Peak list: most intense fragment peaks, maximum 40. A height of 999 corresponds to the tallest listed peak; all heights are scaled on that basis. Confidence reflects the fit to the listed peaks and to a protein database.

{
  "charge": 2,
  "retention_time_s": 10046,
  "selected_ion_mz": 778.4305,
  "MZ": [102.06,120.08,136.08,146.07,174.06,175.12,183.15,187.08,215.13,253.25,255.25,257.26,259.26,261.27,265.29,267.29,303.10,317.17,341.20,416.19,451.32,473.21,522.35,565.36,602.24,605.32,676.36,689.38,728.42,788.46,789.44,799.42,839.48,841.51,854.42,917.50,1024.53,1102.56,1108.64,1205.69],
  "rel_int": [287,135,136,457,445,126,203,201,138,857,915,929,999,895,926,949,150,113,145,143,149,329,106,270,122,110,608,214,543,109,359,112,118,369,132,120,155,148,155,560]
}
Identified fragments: 451.32: y1, 565.36: y2, 728.42: y3, 841.51: y4, 174.06: b1, 303.10: b2, 416.19: b3, 473.21: b4, 602.24: b5, 146.07: a1, 136.08: Imm-Y
Proposed peptide: [+42.0106]-MELGELLYNK[+304.2071] (90%)
Modifications: acetylation on the N-terminus and a TMTpro tag on K10
Calculated mass: 1554.8288 Da
Precursor mass error: +11.3 ppm
Share of listed intensity explained: 22%
Cleavages seen: 9 of 9
Neutral mass: 1554.846 Da
Order not shown by the fragments: none

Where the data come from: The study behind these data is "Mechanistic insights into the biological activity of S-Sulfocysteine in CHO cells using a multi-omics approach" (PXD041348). The analysed material came from Cricetulus griseus. The sample was digested using trypsin. The mass spectrometer used for acquisition was timsTOF Pro.